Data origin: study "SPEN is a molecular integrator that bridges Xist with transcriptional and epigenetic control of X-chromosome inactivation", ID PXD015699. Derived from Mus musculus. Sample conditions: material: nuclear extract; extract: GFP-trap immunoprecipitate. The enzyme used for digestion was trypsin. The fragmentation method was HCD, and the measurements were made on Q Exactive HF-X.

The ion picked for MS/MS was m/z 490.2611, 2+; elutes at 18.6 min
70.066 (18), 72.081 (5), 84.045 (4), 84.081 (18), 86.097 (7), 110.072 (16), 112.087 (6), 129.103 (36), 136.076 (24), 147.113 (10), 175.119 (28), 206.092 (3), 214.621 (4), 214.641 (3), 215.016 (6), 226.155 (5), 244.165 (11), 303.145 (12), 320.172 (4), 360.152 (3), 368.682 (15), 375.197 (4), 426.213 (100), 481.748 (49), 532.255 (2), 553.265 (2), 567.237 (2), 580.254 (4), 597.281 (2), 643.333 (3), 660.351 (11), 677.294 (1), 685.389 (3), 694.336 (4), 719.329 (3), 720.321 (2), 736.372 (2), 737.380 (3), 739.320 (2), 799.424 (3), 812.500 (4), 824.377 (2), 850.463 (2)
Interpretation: YRMERPK
ID confidence: 90%
Could also be: nothing close
Modifications: none
Formula: C42H70N14O11S
Precursor error: +0.7 ppm
Share of listed intensity explained: 52%
Bonds covered: 4 of 6
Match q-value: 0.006
Organism: Mus musculus
Order taken from the database: Y1-R2, M3-E4
Ion assignments: 481.748 precursor-NH3²⁺ | 129.103 y1-H2O | 136.076 immonium Y | 84.081 immonium K-NH3 | 70.066 immonium P | 368.682 b5²⁺ | 303.145 b2-NH3 | 244.165 y2 | 660.351 y5 | 147.113 y1 | 112.087 immonium R-NH3 | 226.155 y2-H2O | 580.254 b4 | 320.172 b2 | 84.045 immonium E-H2O | 799.424 y6-NH3 | 719.329 b5-NH3